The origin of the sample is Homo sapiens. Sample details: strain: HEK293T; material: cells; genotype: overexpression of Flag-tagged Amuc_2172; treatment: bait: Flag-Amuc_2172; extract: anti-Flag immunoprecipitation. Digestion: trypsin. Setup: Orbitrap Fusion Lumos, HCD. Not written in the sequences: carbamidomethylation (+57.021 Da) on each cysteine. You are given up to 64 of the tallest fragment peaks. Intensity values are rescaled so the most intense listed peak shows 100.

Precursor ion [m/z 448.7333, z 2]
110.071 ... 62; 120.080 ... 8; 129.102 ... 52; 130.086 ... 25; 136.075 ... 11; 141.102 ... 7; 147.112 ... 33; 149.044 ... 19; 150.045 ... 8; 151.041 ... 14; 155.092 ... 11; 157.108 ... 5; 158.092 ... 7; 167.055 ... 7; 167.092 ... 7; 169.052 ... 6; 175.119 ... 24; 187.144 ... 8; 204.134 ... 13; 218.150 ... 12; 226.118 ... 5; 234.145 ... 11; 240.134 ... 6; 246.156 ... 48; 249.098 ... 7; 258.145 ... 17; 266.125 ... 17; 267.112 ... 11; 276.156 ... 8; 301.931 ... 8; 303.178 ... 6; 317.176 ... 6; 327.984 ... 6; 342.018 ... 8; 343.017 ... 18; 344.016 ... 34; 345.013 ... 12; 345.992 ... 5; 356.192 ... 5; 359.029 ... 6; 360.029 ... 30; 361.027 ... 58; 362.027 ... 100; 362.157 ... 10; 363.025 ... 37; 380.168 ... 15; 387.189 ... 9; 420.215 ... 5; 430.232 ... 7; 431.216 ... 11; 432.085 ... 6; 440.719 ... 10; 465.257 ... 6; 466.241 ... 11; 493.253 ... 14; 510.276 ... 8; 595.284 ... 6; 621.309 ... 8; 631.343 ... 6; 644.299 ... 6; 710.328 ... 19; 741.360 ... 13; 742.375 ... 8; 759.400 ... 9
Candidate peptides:
* HQNLQEK 99%
Theoretical neutral mass: 895.4512 Da
Intensity explained: 31%
Source protein: Vesicle transport protein USE1 (USE1, Q9NZ43)
Position in protein: 165-171
Species: Homo sapiens
Measured neutral mass: 895.452 Da
Matched peaks: 110.071 is imm H, 129.102 is y1-H2O, 130.086 is y1-NH3, 147.112 is y1, 249.098 is b2-NH3, 258.145 is y2-H2O, 266.125 is b2, 276.156 is y2, 356.192 is internal QNL, 362.157 is b3-H2O, 380.168 is b3, 387.189 is y3-NH3, 465.257 is a4, 493.253 is b4, 621.309 is b5, 631.343 is y5, 742.375 is y6-NH3, 759.400 is y6